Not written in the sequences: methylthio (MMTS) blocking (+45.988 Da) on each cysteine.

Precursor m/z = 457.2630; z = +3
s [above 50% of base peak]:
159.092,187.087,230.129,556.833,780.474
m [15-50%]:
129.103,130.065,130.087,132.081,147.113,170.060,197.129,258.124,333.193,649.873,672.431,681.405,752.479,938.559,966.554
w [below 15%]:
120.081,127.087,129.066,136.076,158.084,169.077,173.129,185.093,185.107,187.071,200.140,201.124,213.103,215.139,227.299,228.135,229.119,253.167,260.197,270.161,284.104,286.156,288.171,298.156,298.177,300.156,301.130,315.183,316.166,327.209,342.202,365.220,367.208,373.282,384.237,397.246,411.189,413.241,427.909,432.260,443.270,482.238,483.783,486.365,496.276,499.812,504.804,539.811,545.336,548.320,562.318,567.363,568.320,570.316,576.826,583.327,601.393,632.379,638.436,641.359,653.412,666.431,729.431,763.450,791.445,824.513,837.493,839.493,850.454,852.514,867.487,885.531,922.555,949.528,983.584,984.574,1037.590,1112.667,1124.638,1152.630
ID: AWNLRPSLVWK
Probability: 99%
Formula: C66H100N18O14 | Calculated mass: 1368.7666 Da | Explained intensity: 47% | Bond coverage: 9 of 10 | Measured neutral mass: 1368.767 Da | Order taken from the database: S7-L8
Fragment assignments: imm. W = 159.09; y9^2 = 556.83; a2 = 230.13; y1 = 147.11; y2 = 333.19; y1-H2O = 129.10; b2 = 258.12; y1-NH3 = 130.09; y10^2 = 649.87; y2-NH3 = 316.17; y8^2 = 499.81; NLR internal = 384.24; y6 = 729.43; y9-NH3^2 = 548.32; y3 = 432.26; NL-CO internal = 200.14; y7^2 = 443.27; y2-H2O = 315.18; b5 = 641.36; WNLR internal = 570.32; SL internal = 201.12; PSLV internal = 397.25; PS internal = 185.09; VW internal = 286.16; NL internal = 228.14; PSL internal = 298.18; WN internal = 301.13; y6^2 = 365.22; y7 = 885.53; y5 = 632.38; PSLVW internal = 583.33; SL-CO internal = 173.13; y9 = 1112.67; b9 = 1037.59

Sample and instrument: The sample analysed here came from Arabidopsis thaliana. The sample: strain: Col-0; material: seedlings, 7-day-old; extract: streptavidin pull-down of biotinylated proteins, on-bead trypsin digest. Proteolysis: trypsin. Mass spectrometer: Orbitrap Exploris 480. Fragmentation method: HCD.